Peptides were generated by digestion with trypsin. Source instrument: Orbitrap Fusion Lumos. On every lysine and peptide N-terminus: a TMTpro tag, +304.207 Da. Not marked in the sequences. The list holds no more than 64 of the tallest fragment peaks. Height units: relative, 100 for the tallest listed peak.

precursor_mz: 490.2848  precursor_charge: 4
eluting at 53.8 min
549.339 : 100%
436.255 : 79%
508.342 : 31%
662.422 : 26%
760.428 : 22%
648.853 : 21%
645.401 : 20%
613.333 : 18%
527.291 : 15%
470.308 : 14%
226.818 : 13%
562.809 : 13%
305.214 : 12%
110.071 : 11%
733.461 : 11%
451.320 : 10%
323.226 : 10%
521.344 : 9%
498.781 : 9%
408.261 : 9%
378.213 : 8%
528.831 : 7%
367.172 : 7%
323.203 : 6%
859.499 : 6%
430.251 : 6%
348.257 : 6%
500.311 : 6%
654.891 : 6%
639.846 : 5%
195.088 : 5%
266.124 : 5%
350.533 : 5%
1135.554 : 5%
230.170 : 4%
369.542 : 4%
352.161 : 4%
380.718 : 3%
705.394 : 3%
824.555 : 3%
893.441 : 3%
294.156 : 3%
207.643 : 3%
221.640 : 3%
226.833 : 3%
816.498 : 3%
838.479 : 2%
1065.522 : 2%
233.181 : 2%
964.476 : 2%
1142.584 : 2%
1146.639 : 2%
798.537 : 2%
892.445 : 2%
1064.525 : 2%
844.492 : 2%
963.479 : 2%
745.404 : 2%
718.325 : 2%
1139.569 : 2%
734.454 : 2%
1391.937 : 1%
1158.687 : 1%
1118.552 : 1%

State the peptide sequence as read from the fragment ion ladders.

The precursor ion at m/z 490.2848 carries charge 4+, so its neutral mass is 1957.110 Da.

The y ions, taken from the C-terminus, build up from water plus a proton (19.018):
y1 451.320: +432.302 = K(+304.21)
y2 508.342: +57.022 = G
y3 645.401: +137.059 = H
y4 760.428: +115.027 = D
y5 859.499: +99.071 = V
From the final y ion to the full peptide (MH+): 1098.62 = a gap of unknown composition

b ladder, read from the N-terminal end, beginning with a proton (1.007):
b1 436.255: +435.248 = M with the terminal +304.21
b2 549.339: +113.084 = L/I
b3 662.422: +113.083 = L/I
b4 733.461: +71.039 = A

Across the two ladders, b 733.461 to the complement of y 859.499: 366.16 = a gap of unknown composition

What the steps support is MLLA(366.16 Da)VDHGK; they leave the rest open. Any L could be I.

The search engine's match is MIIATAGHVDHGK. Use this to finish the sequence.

366.16 Da is TAGH, whose residues add up to 366.165.
Total: 1957.106 Da calculated, 1957.110 Da from the precursor.

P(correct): 0.99
Peak labels:
mz,ion
549.34,b2
436.26,b1
508.34,y2
662.42,b3
760.43,y4
648.85,y10(2+)
645.40,y3
613.33,y9(2+)
527.29,y7(2+)
562.81,y8(2+)
305.21,tag ion
110.07,immonium H
733.46,b4
451.32,y1
521.34,a2
498.78,y6(2+)
408.26,a1
367.17,internal-TAGH
323.20,y3(2+)
859.50,y5
430.25,y5(2+)
639.85,y10-H2O(2+)
195.09,internal-GH
266.12,internal-AGH
352.16,internal-HVD
380.72,y4(2+)
705.39,y11(2+)
294.16,internal-GHV
816.50,b5-H2O
745.40,b12-H2O(2+)